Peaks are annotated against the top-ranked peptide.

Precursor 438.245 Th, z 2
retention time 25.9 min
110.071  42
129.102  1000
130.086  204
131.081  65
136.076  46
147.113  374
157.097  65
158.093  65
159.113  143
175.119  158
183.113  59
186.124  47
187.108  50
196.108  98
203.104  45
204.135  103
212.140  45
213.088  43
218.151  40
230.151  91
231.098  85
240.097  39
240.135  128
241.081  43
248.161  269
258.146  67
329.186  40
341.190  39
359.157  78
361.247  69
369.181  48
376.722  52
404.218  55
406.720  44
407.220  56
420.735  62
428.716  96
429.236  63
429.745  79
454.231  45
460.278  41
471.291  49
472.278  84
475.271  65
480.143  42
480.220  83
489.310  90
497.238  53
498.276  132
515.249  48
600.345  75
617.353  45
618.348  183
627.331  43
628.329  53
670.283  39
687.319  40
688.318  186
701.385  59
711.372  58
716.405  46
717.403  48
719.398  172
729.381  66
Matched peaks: 147.113 y1; 248.161 y2; 361.247 y3; 618.348 y5; 258.146 b2; 515.249 b4; 628.329 b5; 729.381 b6; 129.102 y1-H2O; 130.086 y1-NH3; 472.278 y4-H2O; 600.345 y5-H2O; 240.135 b2-H2O; 369.181 b3-NH3; 497.238 b4-H2O; 711.372 b6-H2O; 230.151 a2; 701.385 a6
Suggested sequence: KEQELTK - likely

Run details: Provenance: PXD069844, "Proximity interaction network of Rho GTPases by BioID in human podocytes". This sample is of Homo sapiens origin. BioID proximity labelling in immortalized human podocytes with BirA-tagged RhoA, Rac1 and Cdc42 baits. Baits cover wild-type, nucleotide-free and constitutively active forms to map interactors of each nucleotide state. The sample: material: immortalized podocytes, streptavidin pulldown; treatment: BioID bait Rac1; genotype: nucleotide-free mutant. The digestion used trypsin. Mass spectrometer: Orbitrap Fusion.